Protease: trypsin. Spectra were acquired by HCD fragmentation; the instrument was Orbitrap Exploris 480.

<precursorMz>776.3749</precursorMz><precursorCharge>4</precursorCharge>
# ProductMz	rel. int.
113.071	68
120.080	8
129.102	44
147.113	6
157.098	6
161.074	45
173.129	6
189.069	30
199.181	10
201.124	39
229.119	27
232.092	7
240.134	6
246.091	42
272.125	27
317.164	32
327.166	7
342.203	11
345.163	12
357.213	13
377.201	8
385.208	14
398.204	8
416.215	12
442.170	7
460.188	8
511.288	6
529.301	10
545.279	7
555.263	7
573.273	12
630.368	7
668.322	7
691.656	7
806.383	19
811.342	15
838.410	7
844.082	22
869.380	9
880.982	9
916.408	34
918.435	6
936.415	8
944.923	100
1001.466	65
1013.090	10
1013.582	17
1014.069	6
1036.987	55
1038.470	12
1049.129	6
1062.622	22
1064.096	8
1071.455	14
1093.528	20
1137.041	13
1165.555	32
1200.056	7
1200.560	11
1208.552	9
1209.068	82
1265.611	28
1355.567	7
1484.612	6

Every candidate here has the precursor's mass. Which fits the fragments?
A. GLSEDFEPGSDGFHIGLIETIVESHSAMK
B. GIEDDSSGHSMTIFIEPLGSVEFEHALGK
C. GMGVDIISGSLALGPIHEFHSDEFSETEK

Choose C, GMGVDIISGSLALGPIHEFHSDEFSETEK. b and y ions that find a matching peak: 3 for A, 1 for B and 24 for C.

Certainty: 0.99
Peak identities:
m/z 147.113: y1
m/z 377.201: y3
m/z 869.380: y7
m/z 1071.455: y9
m/z 1355.567: y11
m/z 1484.612: y12
m/z 811.342: y13^2+
m/z 916.408: y15^2+
m/z 944.923: y16^2+
m/z 1001.466: y17^2+
m/z 1036.987: y18^2+
m/z 691.656: y18^3+
m/z 1093.528: y19^2+
m/z 1137.041: y20^2+
m/z 1165.555: y21^2+
m/z 1209.068: y22^2+
m/z 806.383: y22^3+
m/z 1265.611: y23^2+
m/z 844.082: y23^3+
m/z 189.069: b2
m/z 246.091: b3
m/z 345.163: b4
m/z 460.188: b5
m/z 573.273: b6
m/z 129.102: y1-18
m/z 936.415: y16-17^2+
m/z 1200.056: y22-18^2+
m/z 1200.560: y22-17^2+
m/z 442.170: b5-18
m/z 555.263: b6-18
m/z 161.074: a2
m/z 317.164: a4
m/z 545.279: a6
m/z 157.098: internal-GV
m/z 173.129: internal-IS-28
m/z 201.124: internal-IS
m/z 229.119: internal-DI
m/z 232.092: internal-SGS
m/z 272.125: internal-GVD
m/z 342.203: internal-DII
m/z 385.208: internal-GVDI
m/z 120.080: imm F